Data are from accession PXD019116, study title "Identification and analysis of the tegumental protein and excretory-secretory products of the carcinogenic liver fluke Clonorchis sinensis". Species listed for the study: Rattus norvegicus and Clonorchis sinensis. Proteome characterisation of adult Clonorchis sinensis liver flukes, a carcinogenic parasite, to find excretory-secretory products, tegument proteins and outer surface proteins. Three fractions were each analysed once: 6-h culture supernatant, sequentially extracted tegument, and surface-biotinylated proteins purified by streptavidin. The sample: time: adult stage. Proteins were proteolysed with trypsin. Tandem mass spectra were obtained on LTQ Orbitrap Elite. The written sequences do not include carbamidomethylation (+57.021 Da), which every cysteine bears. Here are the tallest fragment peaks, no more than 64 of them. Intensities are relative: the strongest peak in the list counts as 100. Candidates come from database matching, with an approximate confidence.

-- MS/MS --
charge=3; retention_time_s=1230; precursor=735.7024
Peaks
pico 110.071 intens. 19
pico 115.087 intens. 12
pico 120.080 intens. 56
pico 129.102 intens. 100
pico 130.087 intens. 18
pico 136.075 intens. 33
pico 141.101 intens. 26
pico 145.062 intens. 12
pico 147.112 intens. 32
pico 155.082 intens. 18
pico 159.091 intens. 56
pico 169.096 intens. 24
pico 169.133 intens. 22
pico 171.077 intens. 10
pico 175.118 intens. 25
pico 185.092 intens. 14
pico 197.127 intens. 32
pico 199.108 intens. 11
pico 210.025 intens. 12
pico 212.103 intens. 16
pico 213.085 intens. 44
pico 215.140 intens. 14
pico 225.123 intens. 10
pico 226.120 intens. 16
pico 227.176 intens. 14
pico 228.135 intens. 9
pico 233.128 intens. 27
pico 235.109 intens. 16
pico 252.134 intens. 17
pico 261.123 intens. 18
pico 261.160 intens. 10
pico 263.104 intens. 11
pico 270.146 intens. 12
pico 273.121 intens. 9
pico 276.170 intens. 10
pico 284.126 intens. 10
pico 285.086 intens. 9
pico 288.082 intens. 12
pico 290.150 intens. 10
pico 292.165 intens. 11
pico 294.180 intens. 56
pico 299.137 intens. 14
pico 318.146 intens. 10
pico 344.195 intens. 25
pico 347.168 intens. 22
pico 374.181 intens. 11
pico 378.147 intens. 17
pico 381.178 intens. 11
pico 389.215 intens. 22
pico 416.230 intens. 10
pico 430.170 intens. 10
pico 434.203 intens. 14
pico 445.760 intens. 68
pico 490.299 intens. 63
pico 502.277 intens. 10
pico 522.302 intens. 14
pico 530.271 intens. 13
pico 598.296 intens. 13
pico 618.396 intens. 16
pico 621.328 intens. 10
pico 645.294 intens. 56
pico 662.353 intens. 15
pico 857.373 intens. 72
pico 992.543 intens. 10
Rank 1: KSGAWDPDPATSGGPYKPVFK, 99%
Modifications: none
Elemental formula: C102H149N25O30
Mass error: -2.2 ppm
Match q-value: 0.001
Order not fixed by the main ion series: K1-A4, P7-D8, P9-S12, G13-Y16
Explained peaks: 147.11 -> y1, 294.18 -> y2, 197.13 -> y3++, 490.30 -> y4, 618.40 -> y5, 992.54 -> y9, 344.20 -> b4, 530.27 -> b5, 645.29 -> b6, 857.37 -> b8, 129.10 -> y1-H2O, 130.09 -> y1-NH3, 276.17 -> y2-H2O, 199.11 -> b2-NH3, 502.28 -> a5, 212.10 -> int. GGP, 252.13 -> int. PAT-H2O, 270.15 -> int. PAT, 318.15 -> int. GPY, 381.18 -> int. PDPA, 389.22 -> int. PYK, 430.17 -> int. GAWD, 120.08 -> imm F, 136.08 -> imm Y, 159.09 -> imm W